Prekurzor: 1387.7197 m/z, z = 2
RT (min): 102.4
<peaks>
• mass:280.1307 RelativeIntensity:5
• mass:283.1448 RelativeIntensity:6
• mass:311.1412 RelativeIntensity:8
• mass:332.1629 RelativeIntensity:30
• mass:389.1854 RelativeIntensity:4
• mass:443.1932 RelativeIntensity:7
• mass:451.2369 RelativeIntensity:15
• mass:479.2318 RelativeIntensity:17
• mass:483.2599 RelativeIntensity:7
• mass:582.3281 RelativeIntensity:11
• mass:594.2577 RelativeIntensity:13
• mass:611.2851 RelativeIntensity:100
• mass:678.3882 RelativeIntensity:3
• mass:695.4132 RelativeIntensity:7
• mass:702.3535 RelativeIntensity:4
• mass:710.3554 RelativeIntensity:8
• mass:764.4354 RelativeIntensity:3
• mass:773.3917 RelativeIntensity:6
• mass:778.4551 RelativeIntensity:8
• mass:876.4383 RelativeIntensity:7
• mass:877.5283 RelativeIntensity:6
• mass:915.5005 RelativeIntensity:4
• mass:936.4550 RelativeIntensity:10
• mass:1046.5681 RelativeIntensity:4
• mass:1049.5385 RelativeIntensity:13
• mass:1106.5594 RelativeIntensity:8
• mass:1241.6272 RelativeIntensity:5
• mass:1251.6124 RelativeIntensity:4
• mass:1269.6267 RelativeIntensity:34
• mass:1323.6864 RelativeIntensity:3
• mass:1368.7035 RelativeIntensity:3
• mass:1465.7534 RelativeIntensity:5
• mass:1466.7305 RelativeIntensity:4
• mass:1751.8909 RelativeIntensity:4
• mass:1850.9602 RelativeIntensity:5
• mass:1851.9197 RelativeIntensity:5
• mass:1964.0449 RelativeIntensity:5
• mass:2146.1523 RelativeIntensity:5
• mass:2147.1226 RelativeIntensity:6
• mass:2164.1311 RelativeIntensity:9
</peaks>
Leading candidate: MKEIAEAYLGYPVTNAVITVPAYFN - confident, 99%
Modifications: none
Molecular formula: C130H196N28O37S
Precursor error: +7.6 ppm
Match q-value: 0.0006
Taxon: Homo sapiens
Precursor neutral mass: 2773.425 Da
Residues the ladder does not order: M1-E3, I4-E6, P12-V13, T14-A16, P21-A22, F24-N25
Matched peaks:
y2+	280.13
internal YF-CO	283.14
internal YF	311.14
internal PAY	332.16
b3+	389.19
y3+	443.19
internal PAYF	479.23
internal PVTNA	483.26
internal PVTNAV	582.33
y5-NH3+	594.26
y5+	611.29
b6+	702.35
y6+	710.36
b7+	773.39
b16++	876.44
b8+	936.46
b9+	1049.54
b10+	1106.56
a11+	1241.63
b11-H2O+	1251.61
b11+	1269.63
b13+	1465.75
b16+	1751.89
b17+	1850.96
b18+	1964.04
b20-H2O+	2146.15
b20-NH3+	2147.12
b20+	2164.13

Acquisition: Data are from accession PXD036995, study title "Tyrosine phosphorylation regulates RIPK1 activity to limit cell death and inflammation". The sample was taken from Homo sapiens. Recorded for this sample: strain: HEK293T; material: cells; genotype: overexpression of Flag-tagged human RIPK1; treatment: anti-Flag pull-down of Flag-RIPK1; extract: anti-Flag immunoprecipitate, in-gel tryptic digest. Proteins were subjected to digestion with trypsin. Setup: Orbitrap Fusion, HCD.